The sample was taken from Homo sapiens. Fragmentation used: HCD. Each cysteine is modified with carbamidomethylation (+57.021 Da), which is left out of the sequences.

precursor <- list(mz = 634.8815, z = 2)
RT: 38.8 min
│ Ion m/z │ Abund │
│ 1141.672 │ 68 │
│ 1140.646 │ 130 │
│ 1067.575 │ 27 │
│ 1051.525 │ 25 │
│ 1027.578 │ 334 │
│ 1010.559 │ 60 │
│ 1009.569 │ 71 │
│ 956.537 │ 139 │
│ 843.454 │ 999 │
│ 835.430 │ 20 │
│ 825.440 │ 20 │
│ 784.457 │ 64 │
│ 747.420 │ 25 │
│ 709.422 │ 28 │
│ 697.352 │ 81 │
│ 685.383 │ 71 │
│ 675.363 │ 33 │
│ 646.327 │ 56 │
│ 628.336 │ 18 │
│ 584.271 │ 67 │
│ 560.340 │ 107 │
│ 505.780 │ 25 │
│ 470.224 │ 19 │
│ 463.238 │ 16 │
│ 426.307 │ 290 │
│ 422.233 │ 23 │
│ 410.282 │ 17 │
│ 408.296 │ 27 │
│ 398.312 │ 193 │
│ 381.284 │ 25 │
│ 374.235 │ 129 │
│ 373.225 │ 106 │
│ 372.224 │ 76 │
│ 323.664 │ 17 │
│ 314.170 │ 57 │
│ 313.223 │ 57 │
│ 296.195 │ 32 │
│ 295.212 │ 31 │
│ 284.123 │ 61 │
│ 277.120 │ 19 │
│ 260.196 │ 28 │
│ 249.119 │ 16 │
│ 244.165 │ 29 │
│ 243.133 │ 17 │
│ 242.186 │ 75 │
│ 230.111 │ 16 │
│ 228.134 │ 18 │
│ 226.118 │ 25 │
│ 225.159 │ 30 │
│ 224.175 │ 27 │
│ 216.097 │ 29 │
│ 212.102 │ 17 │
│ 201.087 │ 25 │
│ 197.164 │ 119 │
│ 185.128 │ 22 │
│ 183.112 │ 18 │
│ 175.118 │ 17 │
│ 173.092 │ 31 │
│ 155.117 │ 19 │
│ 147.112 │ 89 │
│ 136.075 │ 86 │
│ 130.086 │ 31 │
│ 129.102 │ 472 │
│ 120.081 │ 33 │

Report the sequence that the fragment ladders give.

From precursor m/z 634.8815 and charge 2+, the neutral mass comes to 1267.748 Da.

y series from the C-terminal end, starting value H2O + H+ (19.018):
y1 147.112: +128.094 = K
y2 260.196: +113.084 = L/I
y3 374.235: +114.039 = N
y5 560.340: +186.105 = possibly S + V
y6 675.363: +115.023 = D
y8 843.454: +168.091 = possibly A + P
y9 956.537: +113.083 = L/I
y10 1027.578: +71.041 = A
y11 1140.646: +113.068 = L/I
Delta (MH+ - last y): 128.11 = K

From the N-terminus, the b series, with one proton (1.007) as its origin:
b2 242.186: +241.179 = possibly K + L/I
b3 313.223: +71.037 = A
b4 426.307: +113.084 = L/I
b ion 709.422: +283.115 = possibly P + W
b ion 1009.569: +300.147 = a gap of unknown composition
Final b -> MH+ less water: 241.18 = possibly K + L/I

Partial sequence: KLAL[gap 168.091]D[gap 186.105]NLK. Mass does not tell L from I, so L stands for either.

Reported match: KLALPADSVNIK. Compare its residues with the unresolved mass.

PA accounts for the 168.091 gap (calc. 168.090).
SV accounts for the 186.105 gap (calc. 186.100).
Peptide mass: 1267.750 Da (calculated).

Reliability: 0.99
Ion assignments: 129.102 = y1-18, 130.086 = y1-17, 147.112 = y1, 185.128 = internal LA, 224.175 = b2-18, 225.159 = b2-17, 228.134 = internal NI, 242.186 = b2, 260.196 = y2, 284.123 = internal PAD, 295.212 = b3-18, 296.195 = b3-17, 313.223 = b3, 374.235 = y3, 398.312 = a4, 408.296 = b4-18, 422.233 = y8^2, 426.307 = b4, 470.224 = internal PADSV, 505.780 = y10-17^2, 560.340 = y5, 675.363 = y6, 709.422 = b7, 825.440 = y8-18, 843.454 = y8, 956.537 = y9, 1009.569 = b10, 1010.559 = y10-17, 1027.578 = y10, 1140.646 = y11